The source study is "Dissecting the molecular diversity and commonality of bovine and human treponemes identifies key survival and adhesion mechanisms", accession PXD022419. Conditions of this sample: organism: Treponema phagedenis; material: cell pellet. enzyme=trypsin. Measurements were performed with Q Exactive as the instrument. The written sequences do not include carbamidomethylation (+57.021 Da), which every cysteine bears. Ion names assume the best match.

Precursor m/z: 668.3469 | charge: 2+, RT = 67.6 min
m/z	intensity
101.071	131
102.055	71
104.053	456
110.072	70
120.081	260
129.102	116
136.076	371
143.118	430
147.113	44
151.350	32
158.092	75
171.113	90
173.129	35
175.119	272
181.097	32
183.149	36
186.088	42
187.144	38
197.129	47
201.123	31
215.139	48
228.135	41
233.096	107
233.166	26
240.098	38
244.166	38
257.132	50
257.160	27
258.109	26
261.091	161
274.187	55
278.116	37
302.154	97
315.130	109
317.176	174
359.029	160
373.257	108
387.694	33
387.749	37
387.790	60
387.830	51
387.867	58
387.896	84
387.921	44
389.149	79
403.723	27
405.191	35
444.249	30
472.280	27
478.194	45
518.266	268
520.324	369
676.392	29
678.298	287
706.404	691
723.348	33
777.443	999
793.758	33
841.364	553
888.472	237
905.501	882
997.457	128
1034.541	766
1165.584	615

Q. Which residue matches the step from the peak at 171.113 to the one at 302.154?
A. For a gap of 131.041, the match is methionine (M), with residue mass 131.040.

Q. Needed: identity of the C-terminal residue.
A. Arginine (R)

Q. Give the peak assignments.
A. 175.119 y1 +R, 274.187 y2 +V, 373.257 y3 +V, 520.324 y4 +F, 706.404 y5 +W, 777.443 y6 +A, 905.501 y7 +Q, 1034.541 y8 +E, 1165.584 y9 +M, 171.113 b2 +GI, 302.154 b3 +M, 158.092 y1-NH3, 257.160 y2-NH3, 888.472 y7-NH3, 143.118 a2, 233.096 internal ME-CO, 240.098 internal EQ-H2O, 258.109 internal EQ, 261.091 internal ME, 389.149 internal MEQ, 405.191 internal AWF, 101.071 Q immonium, 102.055 E immonium, 104.053 M immonium, 120.081 F immonium

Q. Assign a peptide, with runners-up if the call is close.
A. GIMEQAWFVVR
Confidence in the match: 0.99
Probable second peptide in the scan: NAEYWIDLGVYCSQAGR (3+, m/z 667.98): 186.088 b2, 315.130 b3, 478.194 b4, 518.266 y5, 678.298 y6, 841.364 y7, 997.457 y9